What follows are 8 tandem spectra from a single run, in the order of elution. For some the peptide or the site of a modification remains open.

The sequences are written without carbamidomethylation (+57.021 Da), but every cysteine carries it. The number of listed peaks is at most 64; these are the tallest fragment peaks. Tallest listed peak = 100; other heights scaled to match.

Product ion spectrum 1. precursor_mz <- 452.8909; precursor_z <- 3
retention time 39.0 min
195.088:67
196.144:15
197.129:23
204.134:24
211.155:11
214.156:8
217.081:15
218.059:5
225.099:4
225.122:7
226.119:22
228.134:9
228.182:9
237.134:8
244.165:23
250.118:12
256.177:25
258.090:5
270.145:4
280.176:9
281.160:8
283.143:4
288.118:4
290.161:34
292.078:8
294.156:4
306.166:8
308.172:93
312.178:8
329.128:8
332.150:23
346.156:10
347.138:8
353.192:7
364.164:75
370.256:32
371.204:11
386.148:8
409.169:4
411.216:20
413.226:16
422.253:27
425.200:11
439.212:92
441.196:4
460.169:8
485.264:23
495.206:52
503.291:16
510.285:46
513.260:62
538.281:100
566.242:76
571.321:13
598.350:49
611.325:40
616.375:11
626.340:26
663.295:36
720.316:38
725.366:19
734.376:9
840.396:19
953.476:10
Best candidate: HGIMVVGPAMCGK (confidence 0.99)
Chemical formula: C57H97N17O15S3; Protein: Dynein heavy chain, cytoplasmic (LMXM_25_0980, E9AXH6); Position in protein: 2240-2252; Order not fixed by the main ion series: H1-G2, G12-K13
Peak assignments:
195.088:67 <b2>
196.144:15 <unknown>
197.129:23 <unknown>
204.134:24 <y2>
211.155:11 <unknown>
214.156:8 <unknown>
217.081:15 <unknown>
218.059:5 <int(CG)>
225.099:4 <unknown>
225.122:7 <unknown>
226.119:22 <int(GPA)>
228.134:9 <unknown>
228.182:9 <unknown>
237.134:8 <unknown>
244.165:23 <unknown>
250.118:12 <unknown>
256.177:25 <unknown>
258.090:5 <unknown>
270.145:4 <unknown>
280.176:9 <a3>
281.160:8 <unknown>
283.143:4 <unknown>
288.118:4 <unknown>
290.161:34 <b3-H2O>
292.078:8 <int(MC)>
294.156:4 <unknown>
306.166:8 <unknown>
308.172:93 <b3>
312.178:8 <unknown>
329.128:8 <unknown>
332.150:23 <y6²⁺>
346.156:10 <y3-H2O>
347.138:8 <y3-NH3>
353.192:7 <unknown>
364.164:75 <y3>
370.256:32 <unknown>
371.204:11 <unknown>
386.148:8 <unknown>
409.169:4 <unknown>
411.216:20 <a4>
413.226:16 <unknown>
422.253:27 <unknown>
425.200:11 <unknown>
439.212:92 <b4>
441.196:4 <unknown>
460.169:8 <int(PAMC)>
485.264:23 <unknown>
495.206:52 <y4>
503.291:16 <unknown>
510.285:46 <a5>
513.260:62 <unknown>
538.281:100 <b5>
566.242:76 <y5>
571.321:13 <unknown>
598.350:49 <unknown>
611.325:40 <unknown>
616.375:11 <unknown>
626.340:26 <unknown>
663.295:36 <y6>
720.316:38 <y7>
725.366:19 <unknown>
734.376:9 <unknown>
840.396:19 <unknown>
953.476:10 <unknown>

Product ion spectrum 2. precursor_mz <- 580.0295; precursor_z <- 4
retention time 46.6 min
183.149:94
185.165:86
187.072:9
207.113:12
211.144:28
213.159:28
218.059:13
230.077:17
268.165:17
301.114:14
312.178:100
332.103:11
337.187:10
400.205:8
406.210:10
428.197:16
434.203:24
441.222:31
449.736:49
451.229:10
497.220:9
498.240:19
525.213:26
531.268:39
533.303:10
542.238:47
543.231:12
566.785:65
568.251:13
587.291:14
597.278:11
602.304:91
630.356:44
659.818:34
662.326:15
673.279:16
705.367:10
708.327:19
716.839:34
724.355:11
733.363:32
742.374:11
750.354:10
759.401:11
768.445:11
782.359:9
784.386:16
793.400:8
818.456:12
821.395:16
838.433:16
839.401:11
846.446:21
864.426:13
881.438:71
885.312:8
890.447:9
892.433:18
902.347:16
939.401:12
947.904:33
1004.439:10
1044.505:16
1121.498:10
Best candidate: LVPIGCNMNDAAYPFRGEHR (confidence 0.99)
Chemical formula: C100H153N31O29S2; Protein: Uncharacterized protein (LMXM_29_1900, E9B0W1); Position in protein: 8-27; Order not fixed by the main ion series: L1-V2, G5-N7, P14-R16, H19-R20
Peak assignments:
183.149:94 <int(PI-CO)>
185.165:86 <a2>
187.072:9 <int(DA)>
207.113:12 <unknown>
211.144:28 <int(PI)>
213.159:28 <b2>
218.059:13 <int(GC)>
230.077:17 <int(ND)>
268.165:17 <int(PIG)>
301.114:14 <int(NDA)>
312.178:100 <y2>
332.103:11 <int(GCN)>
337.187:10 <unknown>
400.205:8 <unknown>
406.210:10 <unknown>
428.197:16 <int(PIGC)>
434.203:24 <unknown>
441.222:31 <y3>
449.736:49 <y7²⁺>
451.229:10 <unknown>
497.220:9 <unknown>
498.240:19 <y4>
525.213:26 <unknown>
531.268:39 <y8²⁺>
533.303:10 <unknown>
542.238:47 <int(PIGCN)>
543.231:12 <unknown>
566.785:65 <y9²⁺>
568.251:13 <unknown>
587.291:14 <int(PFRGE)>
597.278:11 <unknown>
602.304:91 <y10²⁺>
630.356:44 <unknown>
659.818:34 <y11²⁺>
662.326:15 <unknown>
673.279:16 <int(PIGCNM)>
705.367:10 <unknown>
708.327:19 <y12-NH3²⁺>
716.839:34 <y12²⁺>
724.355:11 <int(PFRGEH)>
733.363:32 <unknown>
742.374:11 <unknown>
750.354:10 <unknown>
759.401:11 <unknown>
768.445:11 <unknown>
782.359:9 <y13²⁺>
784.386:16 <y6-NH3>
793.400:8 <unknown>
818.456:12 <unknown>
821.395:16 <unknown>
838.433:16 <unknown>
839.401:11 <unknown>
846.446:21 <unknown>
864.426:13 <unknown>
881.438:71 <y7-NH3>
885.312:8 <unknown>
890.447:9 <unknown>
892.433:18 <unknown>
902.347:16 <unknown>
939.401:12 <y16-NH3²⁺>
947.904:33 <y16²⁺>
1004.439:10 <y17²⁺>
1044.505:16 <y8-NH3>
1121.498:10 <unknown>

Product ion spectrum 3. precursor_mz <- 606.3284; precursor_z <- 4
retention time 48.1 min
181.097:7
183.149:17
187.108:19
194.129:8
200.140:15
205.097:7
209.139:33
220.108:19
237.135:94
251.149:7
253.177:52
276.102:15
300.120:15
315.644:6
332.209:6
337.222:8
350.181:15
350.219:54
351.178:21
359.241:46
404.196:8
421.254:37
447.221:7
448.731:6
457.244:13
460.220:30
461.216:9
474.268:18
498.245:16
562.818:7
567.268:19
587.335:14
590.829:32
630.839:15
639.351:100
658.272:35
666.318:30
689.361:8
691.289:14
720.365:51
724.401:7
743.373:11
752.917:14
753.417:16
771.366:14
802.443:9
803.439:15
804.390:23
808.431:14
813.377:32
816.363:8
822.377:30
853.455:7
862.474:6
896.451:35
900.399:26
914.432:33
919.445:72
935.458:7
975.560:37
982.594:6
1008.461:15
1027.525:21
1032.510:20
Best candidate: VHLAPSDPTGGLPGPLPARDDLAR (confidence 0.99)
Chemical formula: C106H172N32O33; Protein: Uncharacterized protein (LMXM_34_3550, E9B6N4); Position in protein: 63-86; Order not fixed by the main ion series: V1-H2, P5-D7, G14-L16, P17-D20, L22-R24
Peak assignments:
181.097:7 <unknown>
183.149:17 <unknown>
187.108:19 <unknown>
194.129:8 <unknown>
200.140:15 <unknown>
205.097:7 <unknown>
209.139:33 <a2>
220.108:19 <unknown>
237.135:94 <b2>
251.149:7 <int(HL)>
253.177:52 <unknown>
276.102:15 <unknown>
300.120:15 <int(PSD)>
315.644:6 <unknown>
332.209:6 <b3-H2O>
337.222:8 <unknown>
350.181:15 <unknown>
350.219:54 <b3>
351.178:21 <unknown>
359.241:46 <y3>
404.196:8 <unknown>
421.254:37 <b4>
447.221:7 <unknown>
448.731:6 <y8-NH3²⁺>
457.244:13 <y8²⁺>
460.220:30 <unknown>
461.216:9 <unknown>
474.268:18 <y4>
498.245:16 <unknown>
562.818:7 <unknown>
567.268:19 <unknown>
587.335:14 <b6-H2O>
590.829:32 <y11²⁺>
630.839:15 <y12-NH3²⁺>
639.351:100 <y12²⁺>
658.272:35 <unknown>
666.318:30 <unknown>
689.361:8 <unknown>
691.289:14 <unknown>
720.365:51 <b7>
724.401:7 <y14²⁺>
743.373:11 <unknown>
752.917:14 <y15²⁺>
753.417:16 <y15²⁺+i>
771.366:14 <unknown>
802.443:9 <unknown>
803.439:15 <y16²⁺>
804.390:23 <unknown>
808.431:14 <unknown>
813.377:32 <unknown>
816.363:8 <unknown>
822.377:30 <unknown>
853.455:7 <unknown>
862.474:6 <unknown>
896.451:35 <y8-NH3>
900.399:26 <unknown>
914.432:33 <unknown>
919.445:72 <unknown>
935.458:7 <unknown>
975.560:37 <unknown>
982.594:6 <unknown>
1008.461:15 <unknown>
1027.525:21 <unknown>
1032.510:20 <b11>

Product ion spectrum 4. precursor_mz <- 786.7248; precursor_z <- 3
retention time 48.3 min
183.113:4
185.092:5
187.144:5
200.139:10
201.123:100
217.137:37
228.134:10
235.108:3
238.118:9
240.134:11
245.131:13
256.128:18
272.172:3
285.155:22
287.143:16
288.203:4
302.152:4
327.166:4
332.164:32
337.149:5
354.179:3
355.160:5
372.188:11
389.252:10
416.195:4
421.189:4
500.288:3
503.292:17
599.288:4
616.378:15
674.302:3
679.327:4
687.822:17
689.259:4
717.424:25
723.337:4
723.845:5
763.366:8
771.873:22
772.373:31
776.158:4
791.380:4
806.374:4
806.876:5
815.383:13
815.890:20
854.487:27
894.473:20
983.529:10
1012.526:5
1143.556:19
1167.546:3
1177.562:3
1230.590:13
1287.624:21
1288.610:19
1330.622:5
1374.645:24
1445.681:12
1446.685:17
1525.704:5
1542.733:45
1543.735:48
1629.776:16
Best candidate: TVMIGNISPASGSCEHTLNTLR (confidence 0.99)
Chemical formula: C97H164N30O34S2; Protein: Kinesin-like protein (LMXM_13_1610, E9API5); Position in protein: 484-505; Order not fixed by the main ion series: T1-V2, I4-I7, L21-R22
Peak assignments:
183.113:4 <b2-H2O>
185.092:5 <int(SP)>
187.144:5 <unknown>
200.139:10 <int(NI-CO)>
201.123:100 <b2>
217.137:37 <int(MI-CO)>
228.134:10 <int(NI)>
235.108:3 <unknown>
238.118:9 <int(SPA-H2O)>
240.134:11 <unknown>
245.131:13 <int(MI)>
256.128:18 <int(SPA)>
272.172:3 <unknown>
285.155:22 <int(IGN)>
287.143:16 <unknown>
288.203:4 <y2>
302.152:4 <int(MIG)>
327.166:4 <unknown>
332.164:32 <b3>
337.149:5 <unknown>
354.179:3 <unknown>
355.160:5 <unknown>
372.188:11 <int(GNIS)>
389.252:10 <y3>
416.195:4 <int(MIGN)>
421.189:4 <unknown>
500.288:3 <unknown>
503.292:17 <y4>
599.288:4 <b6-NH3>
616.378:15 <y5>
674.302:3 <unknown>
679.327:4 <unknown>
687.822:17 <y12²⁺>
689.259:4 <unknown>
717.424:25 <y6>
723.337:4 <y13²⁺>
723.845:5 <y13²⁺+i>
763.366:8 <y14-NH3²⁺>
771.873:22 <y14²⁺>
772.373:31 <y14²⁺+i>
776.158:4 <unknown>
791.380:4 <unknown>
806.374:4 <y15-H2O²⁺>
806.876:5 <y15-NH3²⁺>
815.383:13 <y15²⁺>
815.890:20 <y15²⁺+i>
854.487:27 <y7>
894.473:20 <unknown>
983.529:10 <y8>
1012.526:5 <unknown>
1143.556:19 <y9>
1167.546:3 <unknown>
1177.562:3 <unknown>
1230.590:13 <y10>
1287.624:21 <y11>
1288.610:19 <unknown>
1330.622:5 <unknown>
1374.645:24 <y12>
1445.681:12 <y13>
1446.685:17 <y13+i>
1525.704:5 <y14-NH3>
1542.733:45 <y14>
1543.735:48 <y14+i>
1629.776:16 <y15>

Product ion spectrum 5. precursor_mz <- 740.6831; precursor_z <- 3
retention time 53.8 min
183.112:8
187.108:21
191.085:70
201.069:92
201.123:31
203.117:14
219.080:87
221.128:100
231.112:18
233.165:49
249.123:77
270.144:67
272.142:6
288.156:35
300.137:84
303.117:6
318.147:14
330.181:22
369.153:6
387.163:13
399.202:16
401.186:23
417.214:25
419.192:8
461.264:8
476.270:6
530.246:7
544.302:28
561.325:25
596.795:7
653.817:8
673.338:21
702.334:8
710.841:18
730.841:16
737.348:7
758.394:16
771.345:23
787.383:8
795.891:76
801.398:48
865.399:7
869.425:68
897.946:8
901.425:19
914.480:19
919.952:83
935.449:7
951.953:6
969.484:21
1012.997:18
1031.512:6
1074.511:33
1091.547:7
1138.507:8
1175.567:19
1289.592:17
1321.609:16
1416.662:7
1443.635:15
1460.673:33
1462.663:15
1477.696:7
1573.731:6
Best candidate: MSVTFIGNNTCIQEM[Oxidation]FRR (confidence 0.60)
Peak assignments:
183.112:8 <unknown>
187.108:21 <unknown>
191.085:70 <a2>
201.069:92 <b2-H2O>
201.123:31 <unknown>
203.117:14 <unknown>
219.080:87 <b2>
221.128:100 <unknown>
231.112:18 <unknown>
233.165:49 <unknown>
249.123:77 <unknown>
270.144:67 <int(SVT-H2O)>
272.142:6 <unknown>
288.156:35 <int(SVT)>
300.137:84 <b3-H2O>
303.117:6 <unknown>
318.147:14 <b3>
330.181:22 <unknown>
369.153:6 <unknown>
387.163:13 <int(GNNT)>
399.202:16 <unknown>
401.186:23 <b4-H2O>
417.214:25 <unknown>
419.192:8 <b4>
461.264:8 <y3-NH3>
476.270:6 <unknown>
530.246:7 <unknown>
544.302:28 <unknown>
561.325:25 <y4-CH4SO>
596.795:7 <unknown>
653.817:8 <unknown>
673.338:21 <unknown>
702.334:8 <unknown>
710.841:18 <unknown>
730.841:16 <unknown>
737.348:7 <y5-NH3>
758.394:16 <unknown>
771.345:23 <y12²⁺>
787.383:8 <unknown>
795.891:76 <unknown>
801.398:48 <unknown>
865.399:7 <y6-NH3>
869.425:68 <y14-CH4SO²⁺>
897.946:8 <unknown>
901.425:19 <y14²⁺>
914.480:19 <unknown>
919.952:83 <y15-CH4SO²⁺>
935.449:7 <unknown>
951.953:6 <y15²⁺>
969.484:21 <unknown>
1012.997:18 <unknown>
1031.512:6 <unknown>
1074.511:33 <unknown>
1091.547:7 <unknown>
1138.507:8 <y8-NH3>
1175.567:19 <unknown>
1289.592:17 <unknown>
1321.609:16 <b12-NH3>
1416.662:7 <unknown>
1443.635:15 <unknown>
1460.673:33 <unknown>
1462.663:15 <unknown>
1477.696:7 <y12-CH4SO>
1573.731:6 <unknown>

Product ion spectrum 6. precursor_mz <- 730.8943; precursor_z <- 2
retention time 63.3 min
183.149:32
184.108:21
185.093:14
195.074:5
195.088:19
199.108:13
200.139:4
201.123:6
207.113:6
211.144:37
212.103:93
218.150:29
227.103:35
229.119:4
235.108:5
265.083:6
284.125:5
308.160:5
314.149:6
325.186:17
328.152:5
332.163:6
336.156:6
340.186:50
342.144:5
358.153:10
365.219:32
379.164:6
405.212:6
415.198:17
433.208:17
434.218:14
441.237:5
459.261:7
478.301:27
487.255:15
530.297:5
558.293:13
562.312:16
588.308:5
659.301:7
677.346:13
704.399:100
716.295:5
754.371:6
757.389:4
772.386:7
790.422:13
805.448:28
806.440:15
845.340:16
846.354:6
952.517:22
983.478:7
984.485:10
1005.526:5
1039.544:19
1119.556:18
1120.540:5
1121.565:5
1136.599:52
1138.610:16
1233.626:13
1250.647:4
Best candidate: LPNPSFTPELFAK (confidence 0.99)
Chemical formula: C70H105N15O19; Protein: Dynein heavy chain, cytoplasmic (LMXM_25_0980, E9AXH6); Position in protein: 3731-3743; Order not fixed by the main ion series: L1-P2, P8-E9, A12-K13
Peak assignments:
183.149:32 <a2>
184.108:21 <int(PN-CO)>
185.093:14 <int(PS)>
195.074:5 <unknown>
195.088:19 <unknown>
199.108:13 <int(TP)>
200.139:4 <y2-H2O>
201.123:6 <y2-NH3>
207.113:6 <int(SF-CO)>
211.144:37 <b2>
212.103:93 <int(PN)>
218.150:29 <y2>
227.103:35 <int(PE)>
229.119:4 <unknown>
235.108:5 <int(SF)>
265.083:6 <unknown>
284.125:5 <unknown>
308.160:5 <b3-NH3>
314.149:6 <int(PSF-H2O)>
325.186:17 <b3>
328.152:5 <int(TPE)>
332.163:6 <int(PSF)>
336.156:6 <int(SFT)>
340.186:50 <int(PEL)>
342.144:5 <unknown>
358.153:10 <unknown>
365.219:32 <y3>
379.164:6 <unknown>
405.212:6 <b4-NH3>
415.198:17 <unknown>
433.208:17 <int(PSFT)>
434.218:14 <unknown>
441.237:5 <int(TPEL)>
459.261:7 <unknown>
478.301:27 <y4>
487.255:15 <int(PELF)>
530.297:5 <unknown>
558.293:13 <int(PELFA)>
562.312:16 <unknown>
588.308:5 <unknown>
659.301:7 <int(PSFTPE)>
677.346:13 <unknown>
704.399:100 <y6>
716.295:5 <unknown>
754.371:6 <unknown>
757.389:4 <b7>
772.386:7 <unknown>
790.422:13 <unknown>
805.448:28 <y7>
806.440:15 <unknown>
845.340:16 <unknown>
846.354:6 <unknown>
952.517:22 <y8>
983.478:7 <b9>
984.485:10 <unknown>
1005.526:5 <unknown>
1039.544:19 <y9>
1119.556:18 <y10-NH3>
1120.540:5 <unknown>
1121.565:5 <unknown>
1136.599:52 <y10>
1138.610:16 <unknown>
1233.626:13 <y11-NH3>
1250.647:4 <y11>

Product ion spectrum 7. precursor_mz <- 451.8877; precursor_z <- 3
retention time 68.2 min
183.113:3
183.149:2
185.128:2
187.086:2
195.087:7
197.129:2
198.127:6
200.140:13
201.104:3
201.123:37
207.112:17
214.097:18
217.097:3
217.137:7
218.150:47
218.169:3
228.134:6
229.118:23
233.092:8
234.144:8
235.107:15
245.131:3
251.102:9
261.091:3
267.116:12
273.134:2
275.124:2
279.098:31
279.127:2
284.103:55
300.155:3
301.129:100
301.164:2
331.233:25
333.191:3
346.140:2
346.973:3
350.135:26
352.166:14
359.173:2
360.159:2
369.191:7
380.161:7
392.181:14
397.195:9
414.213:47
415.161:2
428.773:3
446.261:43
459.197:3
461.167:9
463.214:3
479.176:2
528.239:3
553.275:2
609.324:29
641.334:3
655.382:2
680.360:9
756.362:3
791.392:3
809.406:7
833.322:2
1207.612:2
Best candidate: WNLMEAYDLAK (confidence 0.99)
Chemical formula: C62H92N14O18S; Order not fixed by the main ion series: W1-N2, A10-K11
Peak assignments:
183.113:3 <unknown>
183.149:2 <unknown>
185.128:2 <int(LA)>
187.086:2 <unknown>
195.087:7 <unknown>
197.129:2 <unknown>
198.127:6 <unknown>
200.140:13 <y2-H2O>
201.104:3 <unknown>
201.123:37 <y2-NH3>
207.112:17 <int(AY-CO)>
214.097:18 <unknown>
217.097:3 <unknown>
217.137:7 <int(LM-CO)>
218.150:47 <y2>
218.169:3 <unknown>
228.134:6 <int(NL)>
229.118:23 <int(DL)>
233.092:8 <unknown>
234.144:8 <unknown>
235.107:15 <int(AY)>
245.131:3 <int(LM)>
251.102:9 <int(YD-CO)>
261.091:3 <int(ME)>
267.116:12 <unknown>
273.134:2 <a2>
275.124:2 <unknown>
279.098:31 <int(YD)>
279.127:2 <unknown>
284.103:55 <b2-NH3>
300.155:3 <int(DLA)>
301.129:100 <b2>
301.164:2 <unknown>
331.233:25 <y3>
333.191:3 <unknown>
346.140:2 <unknown>
346.973:3 <unknown>
350.135:26 <int(AYD)>
352.166:14 <unknown>
359.173:2 <int(NLM)>
360.159:2 <unknown>
369.191:7 <unknown>
380.161:7 <unknown>
392.181:14 <int(YDL)>
397.195:9 <unknown>
414.213:47 <b3>
415.161:2 <unknown>
428.773:3 <unknown>
446.261:43 <y4>
459.197:3 <unknown>
461.167:9 <unknown>
463.214:3 <unknown>
479.176:2 <int(EAYD)>
528.239:3 <unknown>
553.275:2 <unknown>
609.324:29 <y5>
641.334:3 <unknown>
655.382:2 <unknown>
680.360:9 <y6>
756.362:3 <unknown>
791.392:3 <y7-H2O>
809.406:7 <y7>
833.322:2 <unknown>
1207.612:2 <unknown>

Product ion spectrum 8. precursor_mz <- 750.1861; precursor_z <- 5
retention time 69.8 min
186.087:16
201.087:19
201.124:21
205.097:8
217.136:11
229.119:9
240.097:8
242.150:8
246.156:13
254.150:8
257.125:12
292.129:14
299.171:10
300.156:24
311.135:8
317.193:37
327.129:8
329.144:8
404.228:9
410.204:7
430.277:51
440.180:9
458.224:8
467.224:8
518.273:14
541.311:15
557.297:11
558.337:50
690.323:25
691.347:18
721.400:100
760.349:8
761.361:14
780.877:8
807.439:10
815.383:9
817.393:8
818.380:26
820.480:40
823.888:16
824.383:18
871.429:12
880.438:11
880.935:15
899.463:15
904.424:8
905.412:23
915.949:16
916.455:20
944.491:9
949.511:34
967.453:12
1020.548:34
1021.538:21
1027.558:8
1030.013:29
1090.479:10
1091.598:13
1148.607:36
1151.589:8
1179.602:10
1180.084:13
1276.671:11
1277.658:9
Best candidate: LSEQVLHHKDEQDSLALDIEGLQGAAEVYQLAAR (confidence 0.99)
Chemical formula: C162H260N46O56; Protein: Uncharacterized protein (LMXM_32_2440, E9B483); Position in protein: 124-157; Order not fixed by the main ion series: L1-S2, E3-Q4, L6-H7, K9-S14, L17-D18, I19-G21, A33-R34
Peak assignments:
186.087:16 <int(QG)>
201.087:19 <int(AE)>
201.124:21 <b2>
205.097:8 <unknown>
217.136:11 <unknown>
229.119:9 <int(LD)>
240.097:8 <unknown>
242.150:8 <int(LQ)>
246.156:13 <y2>
254.150:8 <unknown>
257.125:12 <int(QGA)>
292.129:14 <int(YQ)>
299.171:10 <int(GLQ)>
300.156:24 <int(ALD)>
311.135:8 <unknown>
317.193:37 <y3>
327.129:8 <unknown>
329.144:8 <int(GAAE)>
404.228:9 <b7²⁺>
410.204:7 <unknown>
430.277:51 <y4>
440.180:9 <unknown>
458.224:8 <b4>
467.224:8 <unknown>
518.273:14 <unknown>
541.311:15 <y5-NH3>
557.297:11 <b5>
558.337:50 <y5>
690.323:25 <unknown>
691.347:18 <unknown>
721.400:100 <y6>
760.349:8 <unknown>
761.361:14 <unknown>
780.877:8 <unknown>
807.439:10 <b7>
815.383:9 <b14-NH3²⁺>
817.393:8 <unknown>
818.380:26 <unknown>
820.480:40 <y7>
823.888:16 <b14²⁺>
824.383:18 <b14²⁺+i>
871.429:12 <b15-H2O²⁺>
880.438:11 <b15²⁺>
880.935:15 <b15²⁺+i>
899.463:15 <unknown>
904.424:8 <unknown>
905.412:23 <unknown>
915.949:16 <b16²⁺>
916.455:20 <b16²⁺+i>
944.491:9 <b8>
949.511:34 <y8>
967.453:12 <unknown>
1020.548:34 <y9>
1021.538:21 <unknown>
1027.558:8 <unknown>
1030.013:29 <b18²⁺>
1090.479:10 <unknown>
1091.598:13 <y10>
1148.607:36 <y11>
1151.589:8 <unknown>
1179.602:10 <b21²⁺>
1180.084:13 <unknown>
1276.671:11 <y12>
1277.658:9 <unknown>

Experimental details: Biological source: Leishmania mexicana MHOM/GT/2001/U1103. Promastigotes extracted with 1% octylglucoside, then 1M NaCl; flagellar skeletons purified by sucrose gradient centrifugation; FASP tryptic digestion; LC-MS/MS on Q Exactive; label-free quantitation (SINQ). Recorded for this sample: strain: MHOM/GT/2001/U1103 Cas9 T7; material: flagellar skeletons (axonemes) of promastigotes; genotype: parental (Cas9 T7); extract: detergent- and salt-insoluble flagellar skeleton fraction. The proteins underwent trypsin digestion. Acquired on Q Exactive with HCD.